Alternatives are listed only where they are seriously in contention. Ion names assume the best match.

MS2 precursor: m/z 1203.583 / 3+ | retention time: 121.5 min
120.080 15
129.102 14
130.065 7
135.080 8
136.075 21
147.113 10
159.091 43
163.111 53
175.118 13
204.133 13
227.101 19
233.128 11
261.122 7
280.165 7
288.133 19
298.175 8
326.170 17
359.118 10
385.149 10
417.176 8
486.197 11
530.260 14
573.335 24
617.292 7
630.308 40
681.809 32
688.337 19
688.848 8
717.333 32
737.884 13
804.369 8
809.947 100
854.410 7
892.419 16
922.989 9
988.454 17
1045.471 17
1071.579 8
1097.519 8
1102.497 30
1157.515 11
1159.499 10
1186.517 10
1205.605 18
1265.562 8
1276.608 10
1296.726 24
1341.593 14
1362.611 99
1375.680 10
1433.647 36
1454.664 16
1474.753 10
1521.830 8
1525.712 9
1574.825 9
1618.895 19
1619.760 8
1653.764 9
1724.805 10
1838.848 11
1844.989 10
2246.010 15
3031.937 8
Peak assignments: 147.11 = y1 +K; 204.13 = y2 +G; 630.31 = y6; 717.33 = y7 +S; 804.37 = y8 +S; 988.45 = y10 +PS; 1045.47 = y11 +G; 1102.50 = y12 +G; 1265.56 = y13 +Y; 1362.61 = y14 +P; 681.81 = y14²⁺; 1433.65 = y15 +A; 1619.76 = y17 +SV; 530.26 = b5; 617.29 = b6 +S; 892.42 = b8 +FQ; 1276.61 = b12; 1375.68 = b13 +V; 1474.75 = b14 +V; 129.10 = y1-H2O; 227.10 = int. PE; 233.13 = int. PY-CO; 261.12 = int. PY; 288.13 = int. TW; 326.17 = int. PEV; 417.18 = int. TWE; 120.08 = imm. F; 136.08 = imm. Y; 159.09 = imm. W
First choice: GFPEVSFQPTSVVVVTWESVAPYGGPSSSPAEEGK
Match confidence: 0.99
PTMs: none
Share of listed intensity explained: 53%
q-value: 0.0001
Protein match: Nidogen-1 (Nid1, P10493)
Precursor neutral mass: 3607.727 Da
Order not fixed by the main ion series: G1-V5, F7-Q8, P9-V12, V15-E18, S19-V20, P26-S27, P30-E33

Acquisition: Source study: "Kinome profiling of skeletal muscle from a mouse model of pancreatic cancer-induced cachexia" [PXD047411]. Taxonomy: Mus musculus. Sample details: strain: C57BL/6J; material: quadriceps muscle; extract: multiplexed kinase inhibitor bead enrichment. The digestion used trypsin. MS instrument: Q Exactive HF | fragmentation: HCD.